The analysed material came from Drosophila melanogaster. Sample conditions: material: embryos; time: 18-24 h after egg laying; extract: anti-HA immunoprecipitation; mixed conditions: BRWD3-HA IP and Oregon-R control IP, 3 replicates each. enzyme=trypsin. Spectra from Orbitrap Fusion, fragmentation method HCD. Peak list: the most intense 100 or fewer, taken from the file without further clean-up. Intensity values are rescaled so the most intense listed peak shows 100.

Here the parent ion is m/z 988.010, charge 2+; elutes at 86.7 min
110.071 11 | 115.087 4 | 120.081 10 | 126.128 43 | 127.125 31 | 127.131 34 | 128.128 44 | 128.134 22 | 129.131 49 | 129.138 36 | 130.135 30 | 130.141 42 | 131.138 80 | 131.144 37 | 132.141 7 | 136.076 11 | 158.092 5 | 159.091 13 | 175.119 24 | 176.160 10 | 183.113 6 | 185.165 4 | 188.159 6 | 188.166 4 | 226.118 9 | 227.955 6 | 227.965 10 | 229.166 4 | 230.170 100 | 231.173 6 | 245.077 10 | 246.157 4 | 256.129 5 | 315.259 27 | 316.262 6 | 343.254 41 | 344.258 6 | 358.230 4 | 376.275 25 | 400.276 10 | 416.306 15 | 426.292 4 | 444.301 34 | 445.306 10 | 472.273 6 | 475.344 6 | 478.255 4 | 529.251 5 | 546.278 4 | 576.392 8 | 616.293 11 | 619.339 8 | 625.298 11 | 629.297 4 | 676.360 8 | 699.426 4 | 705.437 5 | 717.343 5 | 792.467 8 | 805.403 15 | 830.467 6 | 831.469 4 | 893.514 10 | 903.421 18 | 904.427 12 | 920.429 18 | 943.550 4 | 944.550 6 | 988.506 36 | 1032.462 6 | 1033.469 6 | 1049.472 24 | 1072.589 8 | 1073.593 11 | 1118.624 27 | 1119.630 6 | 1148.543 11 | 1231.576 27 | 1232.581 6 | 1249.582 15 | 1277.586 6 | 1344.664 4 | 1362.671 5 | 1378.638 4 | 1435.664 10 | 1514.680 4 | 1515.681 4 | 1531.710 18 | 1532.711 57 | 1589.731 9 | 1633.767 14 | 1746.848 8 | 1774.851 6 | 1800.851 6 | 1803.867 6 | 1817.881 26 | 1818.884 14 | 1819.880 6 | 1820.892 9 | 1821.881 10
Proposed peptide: [+229.1629]-LTPGTMIEWGNNWAR (0.99)
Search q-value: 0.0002; Protein match: Protein NipSnap (Nipsnap, Q9VXK0); Organism: Drosophila melanogaster; Measured neutral mass: 1974.005 Da; Order not shown by the fragments: P3-T5, G10-N11, N12-W13
Labelled peaks:
230.170: whole tag
131.138: tag reporter
129.131: tag reporter
128.128: tag reporter
126.128: tag reporter
130.141: tag reporter
343.254: b_1
131.144: tag reporter
129.138: tag reporter
444.301: b_2
127.131: tag reporter
127.125: tag reporter
130.135: tag reporter
315.259: a_1
175.119: y_1
128.134: tag reporter
903.421: y_7
1531.710: y_13
416.306: a_2
159.091: imm. W
904.427: y_7 M+1
445.306: b_2 M+1
1072.589: b_8
132.141: tag reporter M+1
231.173: whole tag M+1
1033.469: y_8 M+1
1032.462: y_8
830.467: b_6
316.262: a_1 M+1
344.258: b_1 M+1
529.251: y_4-NH3
158.092: y_1-NH3
256.129: int TPG
717.343: y_6
426.292: b_2-H2O
629.297: int PGTMIE
831.469: b_6 M+1
1514.680: y_13-NH3
546.278: y_4
1515.681: y_13-NH3 M+1
699.426: b_5
943.550: b_7
246.157: y_2